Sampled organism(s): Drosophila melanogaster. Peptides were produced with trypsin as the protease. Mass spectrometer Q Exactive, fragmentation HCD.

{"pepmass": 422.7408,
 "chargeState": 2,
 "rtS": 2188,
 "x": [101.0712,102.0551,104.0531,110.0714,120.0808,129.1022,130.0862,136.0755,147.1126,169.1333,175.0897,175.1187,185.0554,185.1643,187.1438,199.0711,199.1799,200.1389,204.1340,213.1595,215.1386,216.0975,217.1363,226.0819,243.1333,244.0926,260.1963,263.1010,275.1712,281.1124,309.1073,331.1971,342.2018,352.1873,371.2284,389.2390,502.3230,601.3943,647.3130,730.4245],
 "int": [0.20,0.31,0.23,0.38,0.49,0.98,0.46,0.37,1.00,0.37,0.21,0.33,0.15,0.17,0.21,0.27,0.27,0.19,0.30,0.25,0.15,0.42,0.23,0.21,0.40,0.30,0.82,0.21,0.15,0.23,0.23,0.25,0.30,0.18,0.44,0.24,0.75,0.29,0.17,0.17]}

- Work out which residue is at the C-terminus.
  Lysine, symbol K.

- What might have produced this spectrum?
  NEVLEIK, 0.99

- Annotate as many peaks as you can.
  102.06 is Imm-E; 129.10 is y1-H2O; 130.09 is y1-NH3; 147.11 is y1; 216.10 is a2; 226.08 is b2-H2O; 244.09 is b2; 260.20 is y2; 342.20 is int(EVL); 371.23 is y3-H2O; 389.24 is y3; 502.32 is y4; 601.39 is y5

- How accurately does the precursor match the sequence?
  Calculated m/z 422.7424 implies an error of -3.7 ppm.

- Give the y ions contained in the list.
  y1, y2, y3, y4 and y5.

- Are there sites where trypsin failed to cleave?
  Count: 0.